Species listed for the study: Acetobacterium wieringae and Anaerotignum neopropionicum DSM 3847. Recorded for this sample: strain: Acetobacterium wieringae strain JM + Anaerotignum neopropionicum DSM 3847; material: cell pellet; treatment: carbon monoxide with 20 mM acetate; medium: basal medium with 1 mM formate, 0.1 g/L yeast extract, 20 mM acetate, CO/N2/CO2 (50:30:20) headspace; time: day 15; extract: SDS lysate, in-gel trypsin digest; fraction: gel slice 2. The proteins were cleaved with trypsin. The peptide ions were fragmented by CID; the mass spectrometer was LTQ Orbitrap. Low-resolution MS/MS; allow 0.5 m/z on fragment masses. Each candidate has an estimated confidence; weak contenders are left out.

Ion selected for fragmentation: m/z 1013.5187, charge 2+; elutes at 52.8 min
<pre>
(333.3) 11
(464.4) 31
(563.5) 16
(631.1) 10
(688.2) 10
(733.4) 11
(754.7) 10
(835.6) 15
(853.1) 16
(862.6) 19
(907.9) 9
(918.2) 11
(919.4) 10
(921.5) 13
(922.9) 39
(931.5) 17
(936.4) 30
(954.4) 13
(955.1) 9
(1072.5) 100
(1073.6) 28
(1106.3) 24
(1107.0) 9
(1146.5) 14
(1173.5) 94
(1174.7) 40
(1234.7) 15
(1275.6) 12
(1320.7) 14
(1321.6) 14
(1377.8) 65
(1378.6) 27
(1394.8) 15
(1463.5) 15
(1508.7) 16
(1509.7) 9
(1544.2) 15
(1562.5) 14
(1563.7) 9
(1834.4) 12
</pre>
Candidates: {"SIDTTMGFTPLEGLVMGTR": "probable, 90%"}
Mods: none
Chemical formula: C87H144N22O29S2
Calculated monoisotopic mass: 2024.9911 Da
Precursor error: +15.7 ppm
Intensity explained: 71%
Taxon: Anaerotignum neopropionicum
Measured neutral mass: 2025.023 Da
Fragment annotation:
ion	m/z
y10+	1072.5
y11+	1173.5
y13+	1377.8
y11+ iso1	1174.7
y4+	464.4
b9-H2O+	936.4
y10+ iso1	1073.6
y8+	862.6
y14+	1508.7
b8+	853.1
y5+	563.5
b14+	1463.5
b11-H2O+	1146.5
y12+ iso1	1321.6
y12+	1320.7
b15+	1562.5
b9+	954.4
b12-H2O+	1275.6
y3+	333.3
y7+	733.4
b7-H2O+	688.2
b6-H2O+	631.1
b15+ iso1	1563.7
y14+ iso1	1509.7